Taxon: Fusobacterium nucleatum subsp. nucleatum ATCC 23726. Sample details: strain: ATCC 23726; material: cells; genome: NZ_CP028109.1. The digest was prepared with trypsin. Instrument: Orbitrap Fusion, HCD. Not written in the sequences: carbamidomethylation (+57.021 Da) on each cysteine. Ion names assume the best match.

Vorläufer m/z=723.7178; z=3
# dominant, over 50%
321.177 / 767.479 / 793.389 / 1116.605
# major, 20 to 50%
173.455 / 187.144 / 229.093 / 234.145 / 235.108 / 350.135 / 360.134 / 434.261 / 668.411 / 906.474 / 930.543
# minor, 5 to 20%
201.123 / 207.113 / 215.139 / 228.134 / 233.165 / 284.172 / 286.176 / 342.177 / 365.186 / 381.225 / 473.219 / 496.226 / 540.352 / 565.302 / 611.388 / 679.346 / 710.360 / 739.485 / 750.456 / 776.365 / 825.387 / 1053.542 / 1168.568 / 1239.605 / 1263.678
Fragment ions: 201.123 -> internal-LS; 207.113 -> internal-YA-28; 228.134 -> internal-IN; 229.093 -> internal-NN; 234.145 -> y2; 235.108 -> internal-YA; 321.177 -> y3; 342.177 -> internal-INN; 350.135 -> internal-YAD; 360.134 -> internal-NNM; 434.261 -> y4; 473.219 -> internal-INNM; 540.352 -> b5; 565.302 -> y5; 611.388 -> b6; 668.411 -> b7; 679.346 -> y6; 739.485 -> a8; 750.456 -> b8-17; 767.479 -> b8; 776.365 -> y7-17; 793.389 -> y7; 906.474 -> y8; 930.543 -> b9; 1053.542 -> y9; 1116.605 -> b11; 1168.568 -> y10; 1239.605 -> y11; 1263.678 -> b12
Putative IDs:
1. KLINAAGVYADFINNMLSSK, probability 99%
Elemental formula: C97H157N25O29S | Calculated mass: 2168.1300 Da | Precursor mass error: +0.7 ppm | Protein: FAD dependent oxidoreductase (glpO, D5RC44) | Location: 218-237 | Neutral mass: 2168.132 Da